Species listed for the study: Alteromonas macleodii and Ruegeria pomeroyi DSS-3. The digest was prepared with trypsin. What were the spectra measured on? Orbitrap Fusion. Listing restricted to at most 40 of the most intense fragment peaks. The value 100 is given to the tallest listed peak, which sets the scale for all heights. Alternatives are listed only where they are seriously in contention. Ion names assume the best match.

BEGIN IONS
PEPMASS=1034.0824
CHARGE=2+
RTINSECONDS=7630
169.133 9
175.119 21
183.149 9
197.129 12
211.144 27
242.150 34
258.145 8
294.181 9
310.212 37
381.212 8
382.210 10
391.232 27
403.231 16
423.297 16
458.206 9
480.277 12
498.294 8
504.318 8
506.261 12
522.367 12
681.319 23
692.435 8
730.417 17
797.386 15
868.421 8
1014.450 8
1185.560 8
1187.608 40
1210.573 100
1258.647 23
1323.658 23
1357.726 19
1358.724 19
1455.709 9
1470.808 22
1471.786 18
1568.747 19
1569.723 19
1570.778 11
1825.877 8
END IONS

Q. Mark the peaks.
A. 294.18 is y2 +FK, 391.23 is y3 +P, 504.32 is y4 +I, 730.42 is y6 +PE, 1187.61 is y10, 1258.65 is y11 +A, 1357.73 is y12 +V, 1470.81 is y13 +I, 498.29 is b5, 480.28 is b5-H2O, 692.44 is b7-H2O, 310.21 is internal PLV, 423.30 is internal PLVI, 458.21 is internal PSLC[+57.0215], 522.37 is internal PLVIV, 1358.72 is y12 13C

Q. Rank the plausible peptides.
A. {"VSTPLVIVAPSLC[+57.0215]PEIPFK": "99%"}
Probably mixed in: IQSAVNMLPVFADYDIDR, 2+, precursor 1034.02. Ions: 175.12 is y1, 242.15 is b2, 403.23 is y3, 681.32 is y5, 1014.45 is y8, 1210.57 is y10, 1323.66 is y11, 1568.75 is y13, 1825.88 is y16